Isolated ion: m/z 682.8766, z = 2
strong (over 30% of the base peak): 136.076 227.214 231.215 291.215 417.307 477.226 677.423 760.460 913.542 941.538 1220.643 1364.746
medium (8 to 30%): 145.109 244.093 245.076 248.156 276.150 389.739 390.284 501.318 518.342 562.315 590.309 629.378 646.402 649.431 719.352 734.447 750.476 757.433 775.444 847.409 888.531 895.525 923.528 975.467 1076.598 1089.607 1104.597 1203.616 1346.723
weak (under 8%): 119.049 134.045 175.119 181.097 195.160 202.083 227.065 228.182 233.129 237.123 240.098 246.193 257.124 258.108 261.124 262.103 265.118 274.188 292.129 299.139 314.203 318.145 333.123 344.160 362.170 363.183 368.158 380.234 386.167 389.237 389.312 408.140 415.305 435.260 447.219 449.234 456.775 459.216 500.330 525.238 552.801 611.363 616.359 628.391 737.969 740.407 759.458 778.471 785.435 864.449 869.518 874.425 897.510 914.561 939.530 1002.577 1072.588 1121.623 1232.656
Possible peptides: {"[iTRAQ4plex]-MSNIEQQVK[iTRAQ4plex]": "near certain, 99%"}
Molecular formula: C52[13C]6H101N15[15N]2O18S
Calculated mass: 1363.7373 Da
Precursor error: +1.0 ppm
Explained intensity: 34%
Cleavages seen: 8 of 8
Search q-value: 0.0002
Organism: Neisseria gonorrhoeae
Order not shown by the fragments: none
Marked peaks: {"intact tag": 145.109, "a1": 248.156, "y1-17": 274.188, "b1": 276.150, "y1": 291.215, "b2": 363.183, "int EQQ-18": 368.158, "int EQQ": 386.167, "y2": 390.284, "a3": 449.234, "b3-18": 459.216, "b3": 477.226, "y3-18": 500.330, "y3-17": 501.318, "y3": 518.342, "a4": 562.315, "b4": 590.309, "y4-18": 628.391, "y4-17": 629.378, "y4": 646.402, "b5": 719.352, "y5-18": 757.433, "y5": 775.444, "b6": 847.409, "y6": 888.531, "b7": 975.467, "y7": 1002.577, "y8": 1089.607, "parent": 1364.746}
Probable co-eluting peptide: [iTRAQ4plex]-K[iTRAQ4plex]PYTYYQD [z=2] - y1 134.045, y2 262.103, b3 677.423, b4 778.471, b5 941.538, b6 1104.597, b7 1232.656

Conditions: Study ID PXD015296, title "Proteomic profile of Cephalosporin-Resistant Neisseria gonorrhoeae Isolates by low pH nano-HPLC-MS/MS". Derived from Neisseria gonorrhoeae. Recorded for this sample: material: cells; medium: GC agar; time: 20 h growth; extract: whole-cell lysate, tryptic peptides; itraq channels: reference strain ATCC 49226 (114) and three cephalosporin-resistant clinical isolates (115, 116, 117). Proteins were proteolysed with trypsin. Instrument | Q Exactive.